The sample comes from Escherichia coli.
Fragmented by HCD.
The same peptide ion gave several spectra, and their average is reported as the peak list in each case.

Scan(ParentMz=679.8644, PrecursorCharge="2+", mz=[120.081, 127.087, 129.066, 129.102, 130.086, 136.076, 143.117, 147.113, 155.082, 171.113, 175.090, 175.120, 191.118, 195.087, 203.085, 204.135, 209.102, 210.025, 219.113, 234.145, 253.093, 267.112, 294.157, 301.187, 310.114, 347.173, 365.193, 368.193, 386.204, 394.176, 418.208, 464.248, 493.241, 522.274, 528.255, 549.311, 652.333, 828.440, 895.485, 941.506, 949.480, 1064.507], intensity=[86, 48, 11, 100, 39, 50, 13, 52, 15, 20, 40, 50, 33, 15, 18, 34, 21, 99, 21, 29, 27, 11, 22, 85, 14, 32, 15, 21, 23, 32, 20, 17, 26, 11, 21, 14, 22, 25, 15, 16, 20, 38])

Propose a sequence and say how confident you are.
FAQAIHAK[Formyl]YPGK (99%)

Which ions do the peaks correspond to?
F immonium 120.08
y1-H2O 129.10
y1-NH3 130.09
Y immonium 136.08
y1 147.11
a2 191.12
y2 204.14
b2 219.11
y3 301.19
b3 347.17
int HAK[Formyl] 365.19
b4 418.21
y4 464.25
int HAK[Formyl]Y 528.26
y7 828.44
b8 895.49
y8 941.51

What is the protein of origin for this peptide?
Isocitrate lyase (aceA, P0A9G6), residues 301 to 312.

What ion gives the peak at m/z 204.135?
The peak at m/z 204.135 is assigned to y2, which represents the last 2 residues (GK), charge 1+.

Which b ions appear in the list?
b2, b3, b4 and b8.

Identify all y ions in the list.
y1, y2, y3, y4, y7 and y8.